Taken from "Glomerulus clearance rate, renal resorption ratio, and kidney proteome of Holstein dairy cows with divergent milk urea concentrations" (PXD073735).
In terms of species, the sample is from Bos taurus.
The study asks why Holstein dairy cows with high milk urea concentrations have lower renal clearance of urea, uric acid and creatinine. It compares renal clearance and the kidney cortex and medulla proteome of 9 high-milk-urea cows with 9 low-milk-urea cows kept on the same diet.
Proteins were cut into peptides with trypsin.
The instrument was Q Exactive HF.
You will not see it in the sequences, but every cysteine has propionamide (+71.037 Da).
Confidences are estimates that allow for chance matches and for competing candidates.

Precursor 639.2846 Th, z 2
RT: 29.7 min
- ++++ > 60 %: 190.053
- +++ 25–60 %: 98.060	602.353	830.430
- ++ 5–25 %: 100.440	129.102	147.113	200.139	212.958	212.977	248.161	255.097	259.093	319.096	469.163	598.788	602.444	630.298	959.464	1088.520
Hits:
1. [Acetyl]-M[Oxidation]EEGGNPGSLTK	confident, 99%
Elemental formula: C51H84N14O22S
Theoretical neutral mass: 1276.5605 Da
Measured neutral mass: 1276.555 Da
Order taken from the database: G4-N6, P7-L10
Fragment assignments:
* 147.113 = y1 +K
* 248.161 = y2 +T
* 602.353 = y6
* 830.430 = y9 +GGN
* 959.464 = y10 +E
* 1088.520 = y11 +E
* 190.053 = b1 +[Acetyl]-M[Oxidation]
* 319.096 = b2 +E
* 129.102 = y1-H2O
* 255.097 = b2-CH4SO
* 259.093 = int. EE